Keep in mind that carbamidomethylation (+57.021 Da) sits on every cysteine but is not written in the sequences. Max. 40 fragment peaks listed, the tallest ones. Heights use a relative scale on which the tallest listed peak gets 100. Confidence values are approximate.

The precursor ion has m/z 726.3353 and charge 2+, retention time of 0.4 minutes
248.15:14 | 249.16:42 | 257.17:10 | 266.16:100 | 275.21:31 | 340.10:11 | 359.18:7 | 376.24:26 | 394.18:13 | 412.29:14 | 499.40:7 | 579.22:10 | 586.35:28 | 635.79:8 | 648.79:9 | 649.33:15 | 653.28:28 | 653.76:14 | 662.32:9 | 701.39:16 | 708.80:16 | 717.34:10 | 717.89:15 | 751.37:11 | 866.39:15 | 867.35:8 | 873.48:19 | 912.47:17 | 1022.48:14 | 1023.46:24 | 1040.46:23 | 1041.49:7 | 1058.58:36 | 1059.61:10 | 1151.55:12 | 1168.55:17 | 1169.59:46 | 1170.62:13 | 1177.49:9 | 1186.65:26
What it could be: {"HQQGQGDDSSHKK": "99%"}
Formula: C57H90N22O23
Precursor error: +0.8 ppm
Matched intensity: 83%
Cleavages seen: 9 of 12
Protein: Dual specificity tyrosine-phosphorylation-regulated kinase 1A (DYRK1A, Q13627)
Order not fixed by the main ion series: H1-Q2, G4-Q5, G6-D7
Assigned peaks:
248.15:14 [b2-H2O] | 249.16:42 [b2-NH3] | 257.17:10 [y2-H2O] | 266.16:100 [b2] | 275.21:31 [y2] | 340.10:11 [none] | 359.18:7 [none] | 376.24:26 [b3-H2O] | 394.18:13 [b3] | 412.29:14 [y3] | 499.40:7 [y4] | 579.22:10 [b5] | 586.35:28 [y5] | 635.79:8 [none] | 648.79:9 [y12-H2O^2+] | 649.33:15 [none] | 653.28:28 [b12^2+] | 653.76:14 [none] | 662.32:9 [none] | 701.39:16 [y6] | 708.80:16 [none] | 717.34:10 [precursor-H2O^2+] | 717.89:15 [none] | 751.37:11 [b7] | 866.39:15 [b8] | 867.35:8 [b8 M+1] | 873.48:19 [y8] | 912.47:17 [none] | 1022.48:14 [b10-H2O] | 1023.46:24 [b10-NH3] | 1040.46:23 [b10] | 1041.49:7 [none] | 1058.58:36 [y10] | 1059.61:10 [y10 M+1] | 1151.55:12 [none] | 1168.55:17 [y11-H2O] | 1169.59:46 [y11-NH3] | 1170.62:13 [y11-NH3 M+1] | 1177.49:9 [b11] | 1186.65:26 [y11]

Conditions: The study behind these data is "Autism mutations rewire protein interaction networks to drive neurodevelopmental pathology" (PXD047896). The sample derives from Homo sapiens. enzyme=trypsin. Which fragmentation method? HCD. Low-resolution MS/MS; allow 0.5 m/z on fragment masses.